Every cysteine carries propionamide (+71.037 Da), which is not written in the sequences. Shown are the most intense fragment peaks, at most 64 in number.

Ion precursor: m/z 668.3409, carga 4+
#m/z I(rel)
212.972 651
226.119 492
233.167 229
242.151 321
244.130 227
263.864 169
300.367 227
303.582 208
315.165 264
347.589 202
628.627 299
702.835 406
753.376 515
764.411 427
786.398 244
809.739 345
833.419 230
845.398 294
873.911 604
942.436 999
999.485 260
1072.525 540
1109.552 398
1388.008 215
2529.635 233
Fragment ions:
mz,ion
702.835,y13²⁺
845.398,y16²⁺
873.911,y17²⁺
942.436,y18²⁺
628.627,y18³⁺
1072.525,y20²⁺
809.739,y23³⁺
833.419,y24³⁺
244.130,b3
315.165,b4
226.119,b3-H2O
Matches:
#1 ATAAVIFLHGLGDTGHGW[+31.9898]AEAFAGIR [0.30]
Observed mass: 2669.334 Da

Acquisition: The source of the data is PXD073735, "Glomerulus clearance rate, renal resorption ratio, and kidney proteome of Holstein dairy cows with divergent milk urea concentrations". Sample source (organism): Bos taurus. Recorded for this sample: strain: German Holstein; material: kidney cortex and medulla; medium: total mixed ration, 15% crude protein. Proteins were subjected to digestion with trypsin. Mass spectrometer used: Q Exactive HF.